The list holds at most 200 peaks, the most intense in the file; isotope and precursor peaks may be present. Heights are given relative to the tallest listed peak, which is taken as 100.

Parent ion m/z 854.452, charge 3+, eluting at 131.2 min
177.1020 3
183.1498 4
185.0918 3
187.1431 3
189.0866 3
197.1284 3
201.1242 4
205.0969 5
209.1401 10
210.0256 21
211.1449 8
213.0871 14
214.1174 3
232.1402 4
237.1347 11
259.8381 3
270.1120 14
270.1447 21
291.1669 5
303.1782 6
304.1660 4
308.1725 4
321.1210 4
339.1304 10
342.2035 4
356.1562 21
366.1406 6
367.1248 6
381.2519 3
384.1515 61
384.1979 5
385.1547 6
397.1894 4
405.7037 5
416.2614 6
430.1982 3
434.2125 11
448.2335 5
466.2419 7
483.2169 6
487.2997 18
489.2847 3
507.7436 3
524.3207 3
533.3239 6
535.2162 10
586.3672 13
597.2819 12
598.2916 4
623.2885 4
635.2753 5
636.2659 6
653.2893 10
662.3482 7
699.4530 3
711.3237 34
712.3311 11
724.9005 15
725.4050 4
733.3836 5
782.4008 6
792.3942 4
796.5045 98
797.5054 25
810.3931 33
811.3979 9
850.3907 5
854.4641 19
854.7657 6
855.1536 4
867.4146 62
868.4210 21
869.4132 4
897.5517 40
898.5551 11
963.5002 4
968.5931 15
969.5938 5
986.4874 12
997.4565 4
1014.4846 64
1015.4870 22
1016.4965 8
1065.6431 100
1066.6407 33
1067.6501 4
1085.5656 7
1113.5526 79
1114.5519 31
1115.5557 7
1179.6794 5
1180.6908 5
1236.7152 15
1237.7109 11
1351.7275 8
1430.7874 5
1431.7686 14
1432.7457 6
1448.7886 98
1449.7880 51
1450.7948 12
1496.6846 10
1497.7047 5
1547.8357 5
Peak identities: 232.1402 (y2), 303.1782 (y3), 416.2614 (y4), 487.2997 (y5), 586.3672 (y6), 699.4530 (y7), 796.5045 (y8), 897.5517 (y9), 968.5931 (y10), 1065.6431 (y11), 533.3239 (y11²⁺), 1179.6794 (y12), 1236.7152 (y13), 1351.7275 (y14), 1448.7886 (y15), 724.9005 (y15²⁺), 237.1347 (b2), 308.1725 (b3), 466.2419 (b5), 597.2819 (b6), 711.3237 (b7), 810.3931 (b8), 405.7037 (b8²⁺), 867.4146 (b9), 434.2125 (b9²⁺), 1014.4846 (b10), 507.7436 (b10²⁺), 1113.5526 (b11), 1496.6846 (b15), 524.3207 (y11-H2O²⁺), 1430.7874 (y15-H2O), 1431.7686 (y15-NH3), 448.2335 (b5-H2O), 397.1894 (b8-NH3²⁺), 850.3907 (b9-NH3), 997.4565 (b10-NH3), 209.1401 (a2), 782.4008 (a8), 986.4874 (a10), 177.1020 (int. GF-CO), 183.1498 (int. PL-CO), 185.0918 (int. PD-CO), 197.1284 (int. VP), 205.0969 (int. GF), 211.1449 (int. PL), 213.0871 (int. PD), 214.1174 (int. NV), 270.1447 (int. PAT), 304.1660 (int. VGF), 381.2519 (int. PLVA), 384.1515 (int. PDGN), 385.1547 (int. PDGN M+1), 712.3311 (b7 M+1), 725.4050 (y15²⁺ M+1), 797.5054 (y8 M+1), 811.3979 (b8 M+1), 868.4210 (b9 M+1), 898.5551 (y9 M+1), 969.5938 (y10 M+1), 1015.4870 (b10 M+1), 1016.4965 (b10 M+2), 1066.6407 (y11 M+1), 1067.6501 (y11 M+2), 1114.5519 (b11 M+1), 1115.5557 (b11 M+2), 1180.6908 (y12 M+1), 1237.7109 (y13 M+1), 1449.7880 (y15 M+1), 1450.7948 (y15 M+2)
Best hit: HVASAMNVGFVPDGNPATPLVALAGR
Assignment confidence: 99%
Molecular formula: C113H181N33O33S; Monoisotopic mass: 2560.3220 Da; Share of listed intensity explained: 84%; Cleavages seen: 22 of 25; Source protein: G domain-containing protein (LtaPh_3527800, A0A640KT56); Species: Leishmania tarentolae; Residues whose order the peaks leave open: H1-V2, S4-A5, G25-R26

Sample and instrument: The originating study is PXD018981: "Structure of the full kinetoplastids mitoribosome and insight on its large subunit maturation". Species listed for the study: Leishmania tarentolae and Trypanosoma cruzi cruzi. Proteins were digested with trypsin. Instrument used: Q Exactive. Fragmentation used: HCD.